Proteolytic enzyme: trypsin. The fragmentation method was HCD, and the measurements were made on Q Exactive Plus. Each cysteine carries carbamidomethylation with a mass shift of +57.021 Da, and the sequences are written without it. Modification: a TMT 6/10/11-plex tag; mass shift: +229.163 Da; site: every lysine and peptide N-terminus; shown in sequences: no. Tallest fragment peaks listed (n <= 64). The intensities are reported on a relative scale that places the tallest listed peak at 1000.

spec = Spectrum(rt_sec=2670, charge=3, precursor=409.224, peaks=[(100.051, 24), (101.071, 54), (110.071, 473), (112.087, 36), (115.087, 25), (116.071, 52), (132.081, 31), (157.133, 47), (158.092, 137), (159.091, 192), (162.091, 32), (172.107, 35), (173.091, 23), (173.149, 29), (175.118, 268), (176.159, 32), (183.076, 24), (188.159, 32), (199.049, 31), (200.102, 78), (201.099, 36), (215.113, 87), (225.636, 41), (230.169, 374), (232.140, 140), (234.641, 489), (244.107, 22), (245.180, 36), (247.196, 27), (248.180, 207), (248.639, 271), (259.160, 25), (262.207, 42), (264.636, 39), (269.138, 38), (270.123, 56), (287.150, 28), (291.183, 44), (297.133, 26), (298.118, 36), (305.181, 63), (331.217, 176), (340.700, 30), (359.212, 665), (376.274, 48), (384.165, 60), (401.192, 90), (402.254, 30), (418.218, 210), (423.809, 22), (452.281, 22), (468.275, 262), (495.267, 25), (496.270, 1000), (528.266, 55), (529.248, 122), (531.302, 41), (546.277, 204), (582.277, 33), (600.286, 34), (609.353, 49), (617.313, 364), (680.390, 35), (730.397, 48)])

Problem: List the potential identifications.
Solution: EHLAQWGR (high, 99%)

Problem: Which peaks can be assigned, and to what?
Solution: 101.07 -> imm Q, 110.07 -> imm H, 112.09 -> imm R-NH3, 158.09 -> y1-NH3, 159.09 -> imm W, 172.11 -> internal-AQ-CO, 175.12 -> y1, 200.10 -> internal-AQ, 201.10 -> y3-NH3^2, 215.11 -> y2-NH3, 230.17 -> intact tag, 232.14 -> y2, 244.11 -> internal-WG, 248.64 -> b2^2, 305.18 -> b3^2, 331.22 -> a1, 340.70 -> b4^2, 359.21 -> b1, 401.19 -> y3-NH3, 418.22 -> y3, 468.28 -> a2, 496.27 -> b2, 528.27 -> y4-H2O, 529.25 -> y4-NH3, 546.28 -> y4, 600.29 -> y5-NH3, 609.35 -> b3, 617.31 -> y5, 680.39 -> b4, 730.40 -> y6

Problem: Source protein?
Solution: Active breakpoint cluster region-related protein (Abr, A0A571BG95), residues 303 to 310.